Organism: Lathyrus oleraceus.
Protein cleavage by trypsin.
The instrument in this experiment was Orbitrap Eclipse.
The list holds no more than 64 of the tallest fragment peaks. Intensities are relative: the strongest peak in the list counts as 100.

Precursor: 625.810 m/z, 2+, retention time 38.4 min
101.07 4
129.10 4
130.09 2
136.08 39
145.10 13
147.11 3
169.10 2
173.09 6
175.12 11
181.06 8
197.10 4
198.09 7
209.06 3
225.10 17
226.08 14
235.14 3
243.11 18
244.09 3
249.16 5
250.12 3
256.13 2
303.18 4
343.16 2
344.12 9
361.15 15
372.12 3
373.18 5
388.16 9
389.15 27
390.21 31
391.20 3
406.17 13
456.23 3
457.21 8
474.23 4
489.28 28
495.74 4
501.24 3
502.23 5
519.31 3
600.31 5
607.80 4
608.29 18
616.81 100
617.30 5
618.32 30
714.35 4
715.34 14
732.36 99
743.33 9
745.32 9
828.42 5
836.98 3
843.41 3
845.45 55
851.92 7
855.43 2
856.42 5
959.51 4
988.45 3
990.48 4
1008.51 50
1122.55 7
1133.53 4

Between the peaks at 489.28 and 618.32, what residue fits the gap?
With a residue mass of 129.04, glutamate (E) matches the gap of 129.04.

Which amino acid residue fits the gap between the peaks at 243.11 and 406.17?
The gap equals 163.06 and corresponds to tyrosine (Y), which has a residue mass of 163.06.

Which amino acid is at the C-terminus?
Arginine (R)

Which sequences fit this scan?
QNYLNEVSQR - 99%

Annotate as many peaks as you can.
101.07 (a1), 136.08 (immonium Y), 175.12 (y1), 225.10 (b2-18), 226.08 (b2-17), 243.11 (b2), 244.09 (internal-NE), 303.18 (y2), 343.16 (internal-NEV), 373.18 (y3-17), 388.16 (b3-18), 389.15 (b3-17), 390.21 (y3), 391.20 (internal-NYL), 406.17 (b3), 489.28 (y4), 501.24 (b4-18), 502.23 (b4-17), 600.31 (y5-18), 616.81 (precursor-18^2+), 617.30 (precursor-17^2+), 618.32 (y5), 714.35 (y6-18), 715.34 (y6-17), 732.36 (y6), 745.32 (b6-17), 828.42 (y7-17), 843.41 (b7-18), 845.45 (y7), 1008.51 (y8), 1122.55 (y9)

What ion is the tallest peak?
At m/z 616.81 the ion is precursor-18^2+, which denotes the whole peptide after loss of water.

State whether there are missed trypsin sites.
None.

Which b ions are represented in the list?
b2 and b3.

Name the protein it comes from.
Uncharacterized protein (KIW84_020459, A0A9D4Y549, Pisum sativum), residues 138 to 147.